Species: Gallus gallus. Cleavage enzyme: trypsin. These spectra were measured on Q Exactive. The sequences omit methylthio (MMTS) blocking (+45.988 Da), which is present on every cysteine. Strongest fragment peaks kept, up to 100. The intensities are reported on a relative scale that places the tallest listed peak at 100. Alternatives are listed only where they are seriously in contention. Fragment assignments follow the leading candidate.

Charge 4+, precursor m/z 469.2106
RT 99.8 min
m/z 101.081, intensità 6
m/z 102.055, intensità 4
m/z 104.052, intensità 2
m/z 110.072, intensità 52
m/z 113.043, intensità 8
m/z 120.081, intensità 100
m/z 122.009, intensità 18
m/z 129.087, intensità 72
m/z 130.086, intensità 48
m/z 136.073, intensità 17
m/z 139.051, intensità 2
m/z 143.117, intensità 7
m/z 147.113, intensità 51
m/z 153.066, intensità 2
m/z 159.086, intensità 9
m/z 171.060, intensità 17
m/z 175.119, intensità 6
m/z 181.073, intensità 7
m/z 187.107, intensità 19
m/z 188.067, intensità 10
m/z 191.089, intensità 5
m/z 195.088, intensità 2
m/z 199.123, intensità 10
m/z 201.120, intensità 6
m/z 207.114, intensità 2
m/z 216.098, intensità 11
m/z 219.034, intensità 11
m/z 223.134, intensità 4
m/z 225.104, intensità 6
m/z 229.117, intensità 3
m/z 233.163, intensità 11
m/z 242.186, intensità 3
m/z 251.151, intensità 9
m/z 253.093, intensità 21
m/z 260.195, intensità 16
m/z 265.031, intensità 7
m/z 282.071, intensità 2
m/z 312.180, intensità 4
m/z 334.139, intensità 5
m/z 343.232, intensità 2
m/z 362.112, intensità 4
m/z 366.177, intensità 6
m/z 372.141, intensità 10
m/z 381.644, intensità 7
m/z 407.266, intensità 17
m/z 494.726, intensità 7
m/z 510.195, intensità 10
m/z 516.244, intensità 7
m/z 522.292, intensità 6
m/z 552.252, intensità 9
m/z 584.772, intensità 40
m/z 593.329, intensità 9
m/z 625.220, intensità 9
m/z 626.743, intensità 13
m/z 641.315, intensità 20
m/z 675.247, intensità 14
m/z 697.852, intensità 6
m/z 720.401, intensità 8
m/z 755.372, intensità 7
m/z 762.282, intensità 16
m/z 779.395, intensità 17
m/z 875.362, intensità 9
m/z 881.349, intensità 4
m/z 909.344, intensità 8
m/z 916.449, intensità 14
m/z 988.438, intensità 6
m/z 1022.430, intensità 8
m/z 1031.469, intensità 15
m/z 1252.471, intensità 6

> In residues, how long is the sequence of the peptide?
Length: 16 residues.

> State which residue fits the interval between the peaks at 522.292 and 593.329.
The residue matching the gap of 71.037 is alanine (A), residue mass 71.037.

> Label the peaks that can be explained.
imm E (102.055), imm H (110.072), imm F (120.081), y1-NH3 (130.086), y1 (147.113), int(HG) (195.088), b2 (216.098), int(DL) (229.117), y2-H2O (242.186), int(LH) (251.151), int(HD) (253.093), y2 (260.195), int(CD) (265.031), int(ADF) (334.139), int(LHD) (366.177), y3 (407.266), y9^2+ (516.244), y4 (522.292), y10^2+ (584.772), y5 (593.329), y11^2+ (641.315), y12^2+ (697.852), y13^2+ (755.372), y7 (779.395), y8 (916.449)

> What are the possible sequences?
#1 TNCDLLHDHGEADFLK 0.99